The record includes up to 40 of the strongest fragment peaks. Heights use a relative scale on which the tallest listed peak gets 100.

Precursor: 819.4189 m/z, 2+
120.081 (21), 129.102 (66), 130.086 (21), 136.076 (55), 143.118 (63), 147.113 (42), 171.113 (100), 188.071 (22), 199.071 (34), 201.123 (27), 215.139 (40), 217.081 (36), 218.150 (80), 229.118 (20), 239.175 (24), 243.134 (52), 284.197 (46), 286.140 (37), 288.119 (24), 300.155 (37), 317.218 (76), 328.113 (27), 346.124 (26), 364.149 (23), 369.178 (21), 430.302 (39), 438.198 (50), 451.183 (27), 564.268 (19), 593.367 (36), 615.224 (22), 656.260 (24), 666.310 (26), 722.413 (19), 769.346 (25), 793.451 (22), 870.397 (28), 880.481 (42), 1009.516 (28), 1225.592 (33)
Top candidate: LGLESEESAEYIVAK 99%
PTMs: none; Formula: C72H116N16O27; Theoretical neutral mass: 1636.8196 Da; Mass error: +2.2 ppm; From protein: Putative 26S proteasome regulatory subunit (AA0117_g8280, A0A177D6P8); Protein positions: 392-406; Precursor neutral mass: 1636.823 Da
Labelled peaks:
| m/z | ion |
|---|---|
| 129.102 | y1-H2O+ |
| 130.086 | y1-NH3+ |
| 136.076 | imm Y |
| 143.118 | a2+ |
| 147.113 | y1+ |
| 171.113 | b2+ |
| 199.071 | int. ES-H2O |
| 201.123 | y2-NH3+ |
| 215.139 | int. LE-CO |
| 217.081 | int. ES |
| 218.150 | y2+ |
| 243.134 | int. LE |
| 284.197 | b3+ |
| 288.119 | int. ESA |
| 300.155 | int. GLE |
| 317.218 | y3+ |
| 328.113 | int. ESE-H2O |
| 346.124 | int. ESE |
| 364.149 | int. AEY |
| 430.302 | y4+ |
| 451.183 | int. SAEY |
| 593.367 | y5+ |
| 722.413 | y6+ |
| 793.451 | y7+ |
| 880.481 | y8+ |
| 1009.516 | y9+ |
| 1225.592 | y11+ |

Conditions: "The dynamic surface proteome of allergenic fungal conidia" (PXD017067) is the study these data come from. Sample details: organism: Alternaria alternata; material: resting conidia. Digestion enzyme: trypsin. The instrument in this experiment was Q Exactive.